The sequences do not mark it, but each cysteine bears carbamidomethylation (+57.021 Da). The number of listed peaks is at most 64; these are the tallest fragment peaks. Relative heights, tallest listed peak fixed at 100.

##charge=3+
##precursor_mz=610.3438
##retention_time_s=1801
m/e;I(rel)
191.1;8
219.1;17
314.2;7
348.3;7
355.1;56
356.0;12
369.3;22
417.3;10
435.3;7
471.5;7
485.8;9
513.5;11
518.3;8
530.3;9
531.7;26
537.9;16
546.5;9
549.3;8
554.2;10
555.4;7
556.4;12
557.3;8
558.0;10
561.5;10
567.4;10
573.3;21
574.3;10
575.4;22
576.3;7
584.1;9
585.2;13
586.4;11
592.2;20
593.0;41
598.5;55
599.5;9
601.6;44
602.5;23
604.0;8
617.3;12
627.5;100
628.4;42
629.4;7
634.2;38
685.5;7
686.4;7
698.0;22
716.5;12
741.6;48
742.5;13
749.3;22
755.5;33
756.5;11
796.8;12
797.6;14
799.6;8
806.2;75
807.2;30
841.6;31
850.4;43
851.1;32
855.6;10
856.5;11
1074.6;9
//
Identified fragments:
627.5: y5
806.2: y14 2+
598.5: y10 2+
741.6: y13 2+
601.6: b11 2+
628.4: y5 isotope
593.0: b11-H2O 2+
634.2: y11 2+ or b6
755.5: y6
841.6: y15 2+
698.0: y12 2+ or b13-H2O 2+
219.1: b2
537.9: b10 2+ or y14 3+
617.3: b6-NH3
756.5: y6 isotope
561.5: y15 3+
417.3: y3
530.3: y4
1074.6: b10
485.8: y8 2+
191.1: a2
348.3: b3
435.3: b4
314.2: y5 2+
Sequences that fit:
#1 FAESKAPQSKQPLLER	secure
Modified residues: none
Precursor mass error: +13.8 ppm
Intensity explained: 53%
Bond coverage: 10 of 15
Precursor neutral mass: 1828.010 Da
Residues the ladder does not order: K5-A6, P7-Q8, S9-K10, L14-R16

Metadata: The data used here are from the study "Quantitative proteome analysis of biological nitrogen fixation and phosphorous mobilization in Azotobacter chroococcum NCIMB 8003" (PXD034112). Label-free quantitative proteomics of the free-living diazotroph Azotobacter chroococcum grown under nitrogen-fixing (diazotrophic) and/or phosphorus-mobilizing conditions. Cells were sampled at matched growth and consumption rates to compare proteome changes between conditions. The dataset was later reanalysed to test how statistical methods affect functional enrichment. Experimental condition: organism: Azotobacter chroococcum; strain: NCIMB 8003; material: cells. Peptides were generated by digestion with trypsin. The peptide ions were fragmented by CID; the mass spectrometer was Orbitrap Fusion. The fragment scans are low resolution (about ±0.5 m/z).